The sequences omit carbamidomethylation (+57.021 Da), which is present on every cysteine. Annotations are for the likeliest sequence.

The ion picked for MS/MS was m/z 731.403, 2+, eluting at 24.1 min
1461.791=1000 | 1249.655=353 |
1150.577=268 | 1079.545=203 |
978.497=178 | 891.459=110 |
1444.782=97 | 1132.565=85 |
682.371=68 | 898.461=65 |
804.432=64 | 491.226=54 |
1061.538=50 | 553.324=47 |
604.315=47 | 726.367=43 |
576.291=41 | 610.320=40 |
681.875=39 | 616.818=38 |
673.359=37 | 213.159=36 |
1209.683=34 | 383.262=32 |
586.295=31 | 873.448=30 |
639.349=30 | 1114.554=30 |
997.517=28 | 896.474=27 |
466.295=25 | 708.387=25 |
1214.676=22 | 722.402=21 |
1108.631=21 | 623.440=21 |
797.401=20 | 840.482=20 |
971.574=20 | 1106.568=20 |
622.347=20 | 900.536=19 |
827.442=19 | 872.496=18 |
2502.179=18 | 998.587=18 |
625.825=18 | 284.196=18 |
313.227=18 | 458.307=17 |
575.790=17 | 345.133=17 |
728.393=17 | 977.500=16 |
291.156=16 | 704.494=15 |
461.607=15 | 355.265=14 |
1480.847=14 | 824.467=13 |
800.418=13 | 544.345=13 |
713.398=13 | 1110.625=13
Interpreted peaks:
y5: 604.315
y7 +SL: 804.432
y8 +S: 891.459
y9 +S: 978.497
y10 +T: 1079.545
y11 +A: 1150.577
y11^2: 575.790
y12 +V: 1249.655
y13^2 +L: 681.875
b2 +VL: 213.159
b4 +VA: 383.262
b10: 971.574
b11 +H: 1108.631
b12 +T: 1209.683
y8-18: 873.448
y10-18: 1061.538
y11-18: 1132.565
b5-18: 466.295
b6-18: 553.324
b9-18: 840.482
precursor-18^2: 722.402
precursor: 1461.791
int(LVA): 284.196
Top candidate: VLVATSSSLLHTPH
Assignment confidence: very high
Mods: none
Formula: C65H108N18O20
Calculated mass: 1460.7987 Da
Matched intensity: 71%
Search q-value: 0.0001
Cleavage: one end was not made by the enzyme
Stretches of unproven order: S8-L9, P13-H14

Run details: The biological source of the sample is Periconia digitata. Experimental condition: strain: Y3 (CNCM I-4278); material: mycelium. Digested with trypsin. Source instrument: timsTOF Pro.